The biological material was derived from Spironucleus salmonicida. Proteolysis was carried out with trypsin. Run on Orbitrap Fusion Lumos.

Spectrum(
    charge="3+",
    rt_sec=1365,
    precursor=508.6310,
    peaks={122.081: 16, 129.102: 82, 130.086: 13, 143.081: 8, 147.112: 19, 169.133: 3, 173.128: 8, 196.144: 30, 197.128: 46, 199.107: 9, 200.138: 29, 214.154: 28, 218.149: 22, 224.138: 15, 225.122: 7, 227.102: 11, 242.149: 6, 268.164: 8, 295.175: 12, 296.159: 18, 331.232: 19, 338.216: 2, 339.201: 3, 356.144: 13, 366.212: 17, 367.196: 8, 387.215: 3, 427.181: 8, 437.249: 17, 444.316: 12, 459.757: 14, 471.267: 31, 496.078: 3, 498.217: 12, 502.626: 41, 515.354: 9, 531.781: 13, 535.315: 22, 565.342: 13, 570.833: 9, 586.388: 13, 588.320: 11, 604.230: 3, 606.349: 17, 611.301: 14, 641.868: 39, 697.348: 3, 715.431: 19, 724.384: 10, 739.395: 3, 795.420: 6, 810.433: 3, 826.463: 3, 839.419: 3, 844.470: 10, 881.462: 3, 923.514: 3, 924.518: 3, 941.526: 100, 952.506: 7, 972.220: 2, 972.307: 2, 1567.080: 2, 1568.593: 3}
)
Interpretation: QLAAAKPEEAALLAK, probability 0.99
Molecular formula: C68H118N18O21 | Precursor mass error: -0.5 ppm | Intensity explained: 80% | Source protein: Pyruvate-flavodoxin oxidoreductase 4 (SS50377_12070, K7R8N0) | Residues: 1151-1165 | Protein's organism: Spironucleus salmonicida
Ions assigned:
- 941.526: y9
- 129.102: y1-H2O
- 502.626: precursor-H2O^3+
- 641.868: y13^2+
- 471.267: y9^2+
- 200.138: y2-H2O
- 214.154: a2
- 218.149: y2
- 535.315: y10^2+
- 715.431: y7
- 147.112: y1
- 331.232: y3
- 296.159: b3-NH3
- 606.349: y12^2+
- 437.249: b5-H2O
- 366.212: b4-H2O
- 224.138: b2-H2O
- 611.301: internal-PEEAAL
- 531.781: b11-H2O^2+
- 586.388: y6
- 356.144: internal-PEE
- 565.342: b6-H2O
- 130.086: y1-NH3
- 444.316: y4
- 498.217: internal-PEEAA
- 295.175: b3-H2O
- 227.102: internal-PE
- 588.320: b12-H2O^2+
- 844.470: y8
- 199.107: internal-PE-CO
- 570.833: y11^2+
- 515.354: y5
- 427.181: internal-PEEA
- 143.081: internal-AA
- 367.196: b4-NH3
- 225.122: b2-NH3
- 242.149: b2
- 924.518: y9-H2O iso1
- 923.514: y9-H2O
- 826.463: y8-H2O